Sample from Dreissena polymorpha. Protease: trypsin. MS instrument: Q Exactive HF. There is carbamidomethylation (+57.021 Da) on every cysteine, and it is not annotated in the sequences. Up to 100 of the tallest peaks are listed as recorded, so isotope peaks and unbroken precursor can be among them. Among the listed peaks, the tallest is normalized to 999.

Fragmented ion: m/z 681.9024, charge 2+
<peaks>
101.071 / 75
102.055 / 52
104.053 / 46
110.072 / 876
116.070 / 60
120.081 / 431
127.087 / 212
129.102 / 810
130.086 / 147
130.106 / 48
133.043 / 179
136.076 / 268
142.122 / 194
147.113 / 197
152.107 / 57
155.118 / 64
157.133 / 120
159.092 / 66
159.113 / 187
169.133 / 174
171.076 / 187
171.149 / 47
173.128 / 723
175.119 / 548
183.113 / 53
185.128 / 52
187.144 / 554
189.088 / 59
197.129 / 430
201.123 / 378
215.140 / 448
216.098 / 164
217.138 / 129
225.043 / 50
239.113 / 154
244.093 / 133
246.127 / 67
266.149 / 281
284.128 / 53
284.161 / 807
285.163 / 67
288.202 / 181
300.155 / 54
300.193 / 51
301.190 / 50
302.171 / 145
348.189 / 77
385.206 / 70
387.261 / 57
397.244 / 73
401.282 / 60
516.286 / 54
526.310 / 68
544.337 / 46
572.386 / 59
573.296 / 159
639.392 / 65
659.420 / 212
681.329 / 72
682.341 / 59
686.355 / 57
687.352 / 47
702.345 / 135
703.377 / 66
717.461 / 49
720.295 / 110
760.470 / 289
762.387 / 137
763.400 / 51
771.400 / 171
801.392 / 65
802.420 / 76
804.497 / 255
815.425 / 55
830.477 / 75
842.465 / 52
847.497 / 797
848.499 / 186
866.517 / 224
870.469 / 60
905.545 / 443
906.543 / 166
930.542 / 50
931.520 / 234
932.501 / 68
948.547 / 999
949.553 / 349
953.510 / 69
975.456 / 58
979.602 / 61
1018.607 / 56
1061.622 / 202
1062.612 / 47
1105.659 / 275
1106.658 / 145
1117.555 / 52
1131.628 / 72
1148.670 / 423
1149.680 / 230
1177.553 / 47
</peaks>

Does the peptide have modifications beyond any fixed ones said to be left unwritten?
Yes. On the peptide: carbamylation on K9.

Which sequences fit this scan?
LTSLTSTSK(+43.01)IIR 90%

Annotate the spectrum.
948.55,y8
284.16,b3-H2O
847.50,y7
187.14,a2
175.12,y1
215.14,b2
197.13,b2-H2O
1148.67,y10
949.55,y8 M+1
760.47,y6
931.52,y8-NH3
1149.68,y10 M+1
659.42,y5
1061.62,y9
848.50,y7 M+1
288.20,y2
302.17,b3
830.48,y7-NH3
397.24,b4-H2O
1131.63,y10-NH3
285.16,b3-H2O M+1
401.28,y3
572.39,y4
930.54,y8-H2O

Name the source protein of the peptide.
Uncharacterized protein (DPMN_186528, A0A9D4DNF8), residues 31 to 42 (shared; other genes: 1).

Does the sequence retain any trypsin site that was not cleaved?
Missed cleavages: none.